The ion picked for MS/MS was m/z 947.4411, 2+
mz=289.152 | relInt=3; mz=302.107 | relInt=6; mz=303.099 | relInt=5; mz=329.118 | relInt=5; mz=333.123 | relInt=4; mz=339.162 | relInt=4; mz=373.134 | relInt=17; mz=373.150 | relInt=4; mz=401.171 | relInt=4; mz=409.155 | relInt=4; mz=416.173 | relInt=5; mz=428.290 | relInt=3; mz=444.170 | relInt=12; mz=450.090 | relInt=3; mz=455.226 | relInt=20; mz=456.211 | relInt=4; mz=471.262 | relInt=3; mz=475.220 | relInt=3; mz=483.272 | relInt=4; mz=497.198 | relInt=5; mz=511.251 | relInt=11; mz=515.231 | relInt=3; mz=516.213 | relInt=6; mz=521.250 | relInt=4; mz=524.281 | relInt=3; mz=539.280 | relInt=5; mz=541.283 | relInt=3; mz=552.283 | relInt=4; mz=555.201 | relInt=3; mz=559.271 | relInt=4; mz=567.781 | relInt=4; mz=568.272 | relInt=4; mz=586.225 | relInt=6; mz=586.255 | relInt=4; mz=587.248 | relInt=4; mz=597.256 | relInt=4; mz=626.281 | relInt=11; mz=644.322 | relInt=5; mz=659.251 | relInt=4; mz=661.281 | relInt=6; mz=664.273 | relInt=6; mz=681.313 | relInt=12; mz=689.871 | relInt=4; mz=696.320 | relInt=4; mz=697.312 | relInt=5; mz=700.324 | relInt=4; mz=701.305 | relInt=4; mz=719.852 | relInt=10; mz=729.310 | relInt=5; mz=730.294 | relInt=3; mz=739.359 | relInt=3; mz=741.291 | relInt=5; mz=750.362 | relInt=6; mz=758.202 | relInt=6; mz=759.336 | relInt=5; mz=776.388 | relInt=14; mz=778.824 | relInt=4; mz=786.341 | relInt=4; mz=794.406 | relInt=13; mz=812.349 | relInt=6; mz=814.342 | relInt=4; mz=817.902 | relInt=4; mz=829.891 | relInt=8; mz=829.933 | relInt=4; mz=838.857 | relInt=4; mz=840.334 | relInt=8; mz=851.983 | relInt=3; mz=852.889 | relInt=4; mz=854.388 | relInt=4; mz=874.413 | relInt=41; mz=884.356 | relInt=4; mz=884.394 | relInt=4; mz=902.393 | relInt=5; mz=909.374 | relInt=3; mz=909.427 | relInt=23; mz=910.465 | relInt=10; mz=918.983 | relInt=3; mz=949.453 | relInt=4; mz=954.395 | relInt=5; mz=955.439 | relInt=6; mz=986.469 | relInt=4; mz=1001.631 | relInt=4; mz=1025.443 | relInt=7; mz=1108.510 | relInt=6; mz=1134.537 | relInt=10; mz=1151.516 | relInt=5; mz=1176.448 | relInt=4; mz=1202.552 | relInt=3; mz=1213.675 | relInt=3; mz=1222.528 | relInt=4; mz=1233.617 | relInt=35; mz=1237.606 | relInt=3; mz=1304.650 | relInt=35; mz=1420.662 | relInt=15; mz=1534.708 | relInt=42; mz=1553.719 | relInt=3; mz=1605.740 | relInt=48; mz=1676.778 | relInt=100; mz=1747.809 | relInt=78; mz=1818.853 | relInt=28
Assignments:
- y4, 289.152
- y6 +DA, 475.220
- y8 +AD, 661.281
- b5, 455.226
- b6 +P, 552.283
- b7 +E, 681.313
- b8 +L, 794.406
- b9 +D, 909.427
- b11 +PQ, 1134.537
- b12 +V, 1233.617
- b13 +A, 1304.650
- b15 +DD, 1534.708
- b16 +A, 1605.740
- b17 +A, 1676.778
- b18 +A, 1747.809
- b19 +A, 1818.853
- b8-H2O, 776.388
- a6, 524.281
- int ADDA, 373.134
- int VADD, 401.171
- int PQVAD, 511.251
- int PQVADD, 626.281
Sequence: QTGPAPELDPQVADDAAAAG [0.99]
Elemental formula: C79H124N22O32
Theoretical neutral mass: 1892.8752 Da
Matched intensity: 56%
Protein match: Uncharacterized protein (CCNA_01581, A0A0H3C8B7)
Residues: 85-104
Organism: Caulobacter vibrioides
Precursor neutral mass: 1892.868 Da
Termini: one end was not made by the enzyme
Order taken from the database: Q1-A5, P10-Q11

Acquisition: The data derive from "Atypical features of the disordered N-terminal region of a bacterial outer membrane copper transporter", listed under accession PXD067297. Source species: Caulobacter vibrioides NA1000. Sample details: strain: NA1000; medium: PYE. Proteolysis was carried out with trypsin. Mass spectrometer: timsTOF Pro.